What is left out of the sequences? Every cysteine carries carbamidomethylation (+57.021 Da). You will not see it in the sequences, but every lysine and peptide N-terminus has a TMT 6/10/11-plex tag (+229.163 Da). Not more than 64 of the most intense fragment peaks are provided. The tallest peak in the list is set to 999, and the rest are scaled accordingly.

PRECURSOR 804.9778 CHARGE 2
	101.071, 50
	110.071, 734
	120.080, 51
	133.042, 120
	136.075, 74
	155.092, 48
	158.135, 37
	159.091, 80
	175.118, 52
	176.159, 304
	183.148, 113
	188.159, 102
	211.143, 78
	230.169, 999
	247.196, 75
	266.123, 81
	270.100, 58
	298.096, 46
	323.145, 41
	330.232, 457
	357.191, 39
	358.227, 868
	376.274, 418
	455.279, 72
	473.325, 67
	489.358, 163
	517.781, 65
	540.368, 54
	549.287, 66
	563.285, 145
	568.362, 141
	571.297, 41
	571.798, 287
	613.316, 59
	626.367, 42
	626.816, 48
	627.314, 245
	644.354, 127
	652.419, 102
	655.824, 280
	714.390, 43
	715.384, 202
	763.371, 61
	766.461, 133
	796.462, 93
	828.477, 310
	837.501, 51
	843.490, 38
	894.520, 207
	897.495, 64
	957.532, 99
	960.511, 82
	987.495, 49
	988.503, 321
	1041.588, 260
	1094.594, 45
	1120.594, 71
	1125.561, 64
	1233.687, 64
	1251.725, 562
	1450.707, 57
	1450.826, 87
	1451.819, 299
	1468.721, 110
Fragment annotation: 101.071 Q immonium, 120.080 F immonium, 136.075 Y immonium, 230.169 intact tag, 330.232 a1, 358.227 b1, 376.274 y1, 455.279 b2, 489.358 y2, 540.368 a3, 568.362 b3, 626.367 y9²⁺, 652.419 y3, 766.461 y4, 796.462 precursor-NH3²⁺, 837.501 y5, 843.490 b6, 894.520 y6, 957.532 b7, 1041.588 y7, 1120.594 b8, 1233.687 b9, 1251.725 y9
Proposed sequence: QPIFGANYIK
Assignment confidence: 99%
PTMs: only the fixed ones; Molecular formula: C71[13C]8H123N15[15N]2O18; Monoisotopic mass: 1607.9441 Da; Mass error: -1.9 ppm; Intensity explained: 49%; Bonds covered: 9 of 9; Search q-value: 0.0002; Source protein: GRAM domain-containing protein (NEMVEDRAFT_v1g244580, A7SDX0); Residues: 82-91; Taxon: Nematostella vectensis; Observed mass: 1607.941 Da; Order not fixed by the main ion series: none

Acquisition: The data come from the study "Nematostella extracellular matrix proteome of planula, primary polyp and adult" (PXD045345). The sample originates from Nematostella vectensis. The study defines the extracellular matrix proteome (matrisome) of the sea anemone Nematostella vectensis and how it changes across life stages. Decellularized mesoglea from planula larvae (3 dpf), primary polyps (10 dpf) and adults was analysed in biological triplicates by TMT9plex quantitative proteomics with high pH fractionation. Proteins were digested with trypsin. The experiment used Q Exactive as its mass spectrometer.